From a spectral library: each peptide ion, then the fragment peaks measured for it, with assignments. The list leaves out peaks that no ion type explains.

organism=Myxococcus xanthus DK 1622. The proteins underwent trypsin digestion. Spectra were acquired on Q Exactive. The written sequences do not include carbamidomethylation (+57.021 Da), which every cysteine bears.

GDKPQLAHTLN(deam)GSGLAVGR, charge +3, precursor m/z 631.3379
175.1190  16 [y1]
187.1443  16 [int(TL-CO)]
215.1388  10 [int(TL)]
226.1188  53 [int(PQ)]
283.1403  24 [b3-H2O]
339.2027  17 [int(PQL)]
402.2468  12 [y4]
424.2253  19 [b8 2+]
465.7433  22 [b9-H2O 2+]
474.7486  22 [b9 2+]
531.2900  16 [b10 2+]
547.2995  10 [int(PQLAH)]
582.8098  11 [y12-H2O 2+]
591.8136  10 [y12 2+]
625.3336  10 [parent-H2O 3+]
625.6733  13 [parent-H2O 3+ M+1]
659.3833  9 [y7]
710.3828  16 [b7]
716.4047  68 [y8]
787.4282  23 [y16-H2O 2+]
796.4313  64 [y16 2+]
831.4319  100 [y9]
944.5157  35 [y10]
1045.5649  24 [y11]
1182.6222  11 [y12]
Assignment confidence: confident, 99%